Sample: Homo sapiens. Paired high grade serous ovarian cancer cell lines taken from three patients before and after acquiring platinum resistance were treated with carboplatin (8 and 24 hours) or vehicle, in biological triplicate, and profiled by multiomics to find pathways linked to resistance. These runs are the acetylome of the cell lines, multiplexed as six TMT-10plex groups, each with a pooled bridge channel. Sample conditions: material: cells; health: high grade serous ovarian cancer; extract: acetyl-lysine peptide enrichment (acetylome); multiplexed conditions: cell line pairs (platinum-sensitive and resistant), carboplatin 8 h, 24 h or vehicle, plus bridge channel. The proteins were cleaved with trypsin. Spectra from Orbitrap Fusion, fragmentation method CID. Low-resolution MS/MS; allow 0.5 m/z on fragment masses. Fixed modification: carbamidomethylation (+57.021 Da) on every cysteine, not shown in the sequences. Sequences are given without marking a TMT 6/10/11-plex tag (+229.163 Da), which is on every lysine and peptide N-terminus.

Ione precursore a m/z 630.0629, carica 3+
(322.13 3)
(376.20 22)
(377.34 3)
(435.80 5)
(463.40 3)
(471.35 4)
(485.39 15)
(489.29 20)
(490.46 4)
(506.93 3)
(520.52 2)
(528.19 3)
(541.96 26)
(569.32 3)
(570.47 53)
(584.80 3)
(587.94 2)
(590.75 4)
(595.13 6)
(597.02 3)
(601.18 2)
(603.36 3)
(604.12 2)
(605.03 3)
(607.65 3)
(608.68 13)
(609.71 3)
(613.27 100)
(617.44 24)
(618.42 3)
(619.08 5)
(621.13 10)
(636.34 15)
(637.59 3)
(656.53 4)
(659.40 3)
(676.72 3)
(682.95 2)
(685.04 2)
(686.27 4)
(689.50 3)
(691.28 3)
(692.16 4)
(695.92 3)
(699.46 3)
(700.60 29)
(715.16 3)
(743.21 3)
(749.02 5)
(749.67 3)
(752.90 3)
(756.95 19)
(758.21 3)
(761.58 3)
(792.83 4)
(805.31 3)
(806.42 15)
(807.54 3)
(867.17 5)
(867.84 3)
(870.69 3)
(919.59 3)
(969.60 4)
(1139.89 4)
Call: QRDGIAVIGIFLK
P(correct): 0.99
Alternative assignments: none close
Modified residues: only the fixed ones
Chemical formula: C82[13C]8H152N20[15N]2O21
Theoretical neutral mass: 1887.1711 Da
Backbone bonds with an ion: 8 of 12
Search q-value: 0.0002
Protein match: Carbonic anhydrase 3 (CA3, P07451)
Position in protein: 136-148
Species: Homo sapiens
Residues the ladder does not order: Q1-G4, I5-A6
Peak identities: 570.47 (b9 2+); 700.60 (b11 2+); 541.96 (b8 2+); 376.20 (y1); 489.29 (y2); 756.95 (b12 2+ or y12-H2O 2+); 806.42 (y5); 636.34 (y3); 485.39 (b7 2+); 435.80 (b6 2+); 969.60 (b7); 490.46 (y2 isotope); 686.27 (b4); 807.54 (y5 isotope); 377.34 (y1 isotope); 919.59 (y6)